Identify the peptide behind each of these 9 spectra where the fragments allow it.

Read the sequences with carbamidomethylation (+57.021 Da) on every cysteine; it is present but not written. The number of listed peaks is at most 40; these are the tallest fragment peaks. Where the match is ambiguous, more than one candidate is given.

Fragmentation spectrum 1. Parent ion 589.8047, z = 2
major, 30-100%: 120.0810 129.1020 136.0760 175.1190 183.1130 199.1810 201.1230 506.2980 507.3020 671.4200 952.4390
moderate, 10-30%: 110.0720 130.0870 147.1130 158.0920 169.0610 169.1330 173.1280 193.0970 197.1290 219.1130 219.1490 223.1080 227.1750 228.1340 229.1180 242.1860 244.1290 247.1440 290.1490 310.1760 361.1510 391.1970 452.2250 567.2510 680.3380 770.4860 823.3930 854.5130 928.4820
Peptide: LIEE[Methyl]IDYNR - 90%
Mods: methylation on E4
Molecular formula: C52H83N13O18
Mass error: -2.6 ppm
Neutral mass: 1177.595 Da
Assignments:
  175.1190 y1
  452.2250 y3
  567.2510 y4
  680.3380 y5
  823.3930 y6
  952.4390 y7
  227.1750 b2
  158.0920 y1-17
  199.1810 a2
  136.0760 Imm-Y

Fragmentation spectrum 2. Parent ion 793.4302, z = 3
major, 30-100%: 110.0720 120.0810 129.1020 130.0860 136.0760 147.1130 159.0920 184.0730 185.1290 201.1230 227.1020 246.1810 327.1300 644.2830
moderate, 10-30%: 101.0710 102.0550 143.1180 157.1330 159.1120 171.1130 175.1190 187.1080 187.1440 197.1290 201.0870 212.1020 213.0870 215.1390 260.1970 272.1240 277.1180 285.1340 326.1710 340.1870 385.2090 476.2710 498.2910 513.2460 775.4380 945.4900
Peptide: QFLKEPEFVLTVADELGVDVK selected as M+2 - 60%; else HAFKRFASSFGRPQMQQLLK selected as M+1 - 15%; else something unlisted - 25%
The fragments do not clearly separate these candidates.
Neutral mass: 2377.269 Da (M+2 peak)
Assignments under the best match:
  147.1130 y1
  246.1810 y2
  945.4900 y9
  129.1020 y1-18
  130.0860 y1-17
  101.0710 a1
  272.1240 GVD internal
  385.2090 LGVD internal
  102.0550 Imm-E
  120.0810 Imm-F

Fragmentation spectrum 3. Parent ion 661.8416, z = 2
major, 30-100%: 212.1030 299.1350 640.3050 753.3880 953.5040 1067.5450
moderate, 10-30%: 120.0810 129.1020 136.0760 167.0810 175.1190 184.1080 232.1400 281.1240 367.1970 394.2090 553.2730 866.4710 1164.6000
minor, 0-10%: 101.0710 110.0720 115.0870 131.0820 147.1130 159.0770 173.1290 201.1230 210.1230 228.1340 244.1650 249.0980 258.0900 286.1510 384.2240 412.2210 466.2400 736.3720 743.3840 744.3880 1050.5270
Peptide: GTPNSILSSYNR[Methyl] - 35%; else something unlisted - 65%
Neutral mass: 1321.669 Da
Assignments:
  466.2400 y3
  553.2730 y4
  640.3050 y5
  753.3880 y6
  866.4710 y7
  953.5040 y8
  1067.5450 y9
  1164.6000 y10
  159.0770 b2
  286.1510 y2-17
  1050.5270 y9-17
  131.0820 a2
  228.1340 a3
  173.1290 SI-28 internal
  184.1080 PN-28 internal
  201.1230 SI internal
  212.1030 PN internal
  281.1240 PNS-18 internal
  299.1350 PNS internal
  412.2210 PNSI internal
  136.0760 Imm-Y

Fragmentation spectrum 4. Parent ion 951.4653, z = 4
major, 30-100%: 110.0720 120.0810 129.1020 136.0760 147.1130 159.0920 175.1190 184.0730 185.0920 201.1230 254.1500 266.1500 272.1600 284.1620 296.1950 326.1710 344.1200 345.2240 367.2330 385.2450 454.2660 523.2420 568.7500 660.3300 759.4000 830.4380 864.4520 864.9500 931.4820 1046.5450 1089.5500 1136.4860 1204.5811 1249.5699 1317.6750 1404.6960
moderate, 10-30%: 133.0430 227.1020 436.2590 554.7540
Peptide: KGYGHVNYGCIPSVMYTFPEVAWVGQSEQELKK selected as M+1 - 60%; else something unlisted - 40%
Neutral mass: 3801.832 Da (M+1 peak)
Assignments:
  147.1130 y1
  1046.5450 y9
  864.4520 y15^2+
  1136.4860 b10
  568.7500 b10^2+
  1249.5699 b11
  129.1020 y1-18
  1404.6960 y24-18^2+
  266.1500 PSV-18 internal
  284.1620 PSV internal
  326.1710 PEV internal
  110.0720 Imm-H
  120.0810 Imm-F
  133.0430 Imm-C(cam)
  136.0760 Imm-Y
  159.0920 Imm-W
  864.9500 y15^2+ 13C

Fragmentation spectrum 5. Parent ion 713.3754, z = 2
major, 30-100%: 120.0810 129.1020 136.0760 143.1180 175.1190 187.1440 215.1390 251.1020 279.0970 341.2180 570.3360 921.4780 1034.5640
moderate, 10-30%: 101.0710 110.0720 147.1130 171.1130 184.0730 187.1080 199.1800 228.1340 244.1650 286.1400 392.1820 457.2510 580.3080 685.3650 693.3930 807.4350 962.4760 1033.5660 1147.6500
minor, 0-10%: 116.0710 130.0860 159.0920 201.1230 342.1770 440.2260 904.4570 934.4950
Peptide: no reliable match
Neutral mass: 1424.736 Da

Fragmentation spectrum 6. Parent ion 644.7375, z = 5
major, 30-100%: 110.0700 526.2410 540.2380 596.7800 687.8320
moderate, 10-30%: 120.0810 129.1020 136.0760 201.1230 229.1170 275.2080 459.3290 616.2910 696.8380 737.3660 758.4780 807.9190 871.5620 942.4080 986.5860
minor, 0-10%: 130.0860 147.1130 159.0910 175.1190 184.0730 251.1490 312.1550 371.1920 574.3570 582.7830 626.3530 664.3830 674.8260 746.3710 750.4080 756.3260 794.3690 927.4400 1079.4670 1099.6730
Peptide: RYESYGWHIVTVLDGDNNLDLIADAIKK selected as M+1 - 99%
Mods: none
Molecular formula: C145H224N38O45
Neutral mass: 3218.651 Da (M+1 peak)
Assignments:
  147.1130 y1
  275.2080 y2
  459.3290 y4
  574.3570 y5
  758.4780 y7
  871.5620 y8
  986.5860 y9
  1099.6730 y10
  664.3830 y12^2+
  750.4080 y14^2+
  807.9190 y15^2+
  756.3260 b6
  942.4080 b7
  1079.4670 b8
  540.2380 b8^2+
  596.7800 b9^2+
  696.8380 b11^2+
  746.3710 b12^2+
  129.1020 y1-18
  130.0860 y1-17
  687.8320 b11-18^2+
  737.3660 b12-18^2+
  201.1230 VT internal
  229.1170 LD internal
  251.1490 HI internal
  371.1920 IADA internal
  110.0700 Imm-H
  136.0760 Imm-Y
  159.0910 Imm-W

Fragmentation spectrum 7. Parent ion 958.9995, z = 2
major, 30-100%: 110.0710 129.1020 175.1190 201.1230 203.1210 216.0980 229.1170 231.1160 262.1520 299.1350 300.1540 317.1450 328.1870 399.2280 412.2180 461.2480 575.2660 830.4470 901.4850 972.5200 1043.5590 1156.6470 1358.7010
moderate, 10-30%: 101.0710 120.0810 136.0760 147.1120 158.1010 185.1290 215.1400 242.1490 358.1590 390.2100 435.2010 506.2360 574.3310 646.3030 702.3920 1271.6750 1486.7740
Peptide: SQTLQSDLAAAQQLAQSR selected as M+1 - 99%
Mods: none
Molecular formula: C78H134N26O30
Neutral mass: 1915.984 Da (M+1 peak)
Assignments:
  175.1190 y1
  262.1520 y2
  390.2100 y3
  461.2480 y4
  574.3310 y5
  702.3920 y6
  830.4470 y7
  901.4850 y8
  972.5200 y9
  1043.5590 y10
  1156.6470 y11
  1271.6750 y12
  1358.7010 y13
  1486.7740 y14
  216.0980 b2
  317.1450 b3
  299.1350 b3-18
  412.2180 b4-18
  185.1290 LA internal
  201.1230 DL-28 internal
  215.1400 TL internal
  229.1170 DL internal
  242.1490 LQ internal
  300.1540 DLA internal
  101.0710 Imm-Q

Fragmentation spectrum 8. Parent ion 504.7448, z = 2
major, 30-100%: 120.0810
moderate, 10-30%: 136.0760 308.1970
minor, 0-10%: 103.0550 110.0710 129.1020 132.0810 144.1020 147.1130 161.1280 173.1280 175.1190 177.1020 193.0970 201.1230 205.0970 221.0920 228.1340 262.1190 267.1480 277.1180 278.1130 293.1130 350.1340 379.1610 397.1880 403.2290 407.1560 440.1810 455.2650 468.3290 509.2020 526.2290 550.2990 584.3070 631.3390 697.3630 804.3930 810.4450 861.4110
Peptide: no peptide assigned
Neutral mass: 1007.475 Da

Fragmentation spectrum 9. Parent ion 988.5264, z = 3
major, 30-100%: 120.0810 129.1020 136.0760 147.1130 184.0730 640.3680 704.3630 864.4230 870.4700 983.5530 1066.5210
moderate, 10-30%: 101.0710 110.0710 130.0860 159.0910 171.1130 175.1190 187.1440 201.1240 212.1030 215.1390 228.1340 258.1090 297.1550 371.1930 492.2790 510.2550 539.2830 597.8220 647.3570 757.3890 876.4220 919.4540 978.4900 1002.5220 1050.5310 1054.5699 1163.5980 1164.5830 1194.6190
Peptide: KGQTINDIIAGTVGGTVGTIFNTPM[Oxidation]DVVK selected as M+1 - 90%
Mods: oxidation on M25
Molecular formula: C129H216N34O43S
Neutral mass: 2962.557 Da (M+1 peak)
Assignments:
  147.1130 y1
  704.3630 y6
  919.4540 y8
  1066.5210 y9
  757.3890 b7
  870.4700 b8
  983.5530 b9
  492.2790 b9^2+
  129.1020 y1-18
  130.0860 y1-17
  640.3680 y6-64
  1002.5220 y9-64
  297.1550 b3-17
  597.8220 b12-18^2+
  647.3570 b13-18^2+
  101.0710 Imm-Q
  120.0810 Imm-F

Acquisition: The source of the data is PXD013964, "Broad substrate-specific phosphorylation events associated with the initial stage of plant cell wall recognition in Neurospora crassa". Sample species: Neurospora crassa. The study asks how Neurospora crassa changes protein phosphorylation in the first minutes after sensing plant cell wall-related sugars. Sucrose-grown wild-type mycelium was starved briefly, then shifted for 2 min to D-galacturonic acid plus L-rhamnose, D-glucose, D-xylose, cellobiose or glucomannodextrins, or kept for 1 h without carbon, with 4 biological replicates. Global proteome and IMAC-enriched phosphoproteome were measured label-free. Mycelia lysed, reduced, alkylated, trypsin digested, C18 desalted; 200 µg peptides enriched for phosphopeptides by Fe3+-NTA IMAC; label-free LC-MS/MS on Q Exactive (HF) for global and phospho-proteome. The protease used was trypsin.